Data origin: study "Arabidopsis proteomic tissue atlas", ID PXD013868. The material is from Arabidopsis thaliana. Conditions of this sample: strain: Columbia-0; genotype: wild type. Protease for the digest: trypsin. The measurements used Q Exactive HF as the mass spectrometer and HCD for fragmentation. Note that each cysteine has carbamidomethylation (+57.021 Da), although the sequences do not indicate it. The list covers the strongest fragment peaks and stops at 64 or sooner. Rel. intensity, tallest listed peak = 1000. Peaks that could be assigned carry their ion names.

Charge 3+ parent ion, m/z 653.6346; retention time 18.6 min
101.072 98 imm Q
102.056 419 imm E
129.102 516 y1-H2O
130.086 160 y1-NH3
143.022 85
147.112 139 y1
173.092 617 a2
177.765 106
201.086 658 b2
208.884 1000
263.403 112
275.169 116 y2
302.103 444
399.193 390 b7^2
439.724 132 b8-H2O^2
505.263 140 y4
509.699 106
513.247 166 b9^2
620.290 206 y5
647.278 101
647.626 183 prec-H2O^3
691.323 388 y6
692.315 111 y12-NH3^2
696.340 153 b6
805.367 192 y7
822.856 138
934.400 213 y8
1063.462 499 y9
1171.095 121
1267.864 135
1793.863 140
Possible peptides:
- AEEKTHTVEENADETQK	0.99
Mods: none | Share of listed intensity explained: 69% | Observed mass: 1957.882 Da | Stretches of unproven order: A1-E2, E3-H6, E14-T15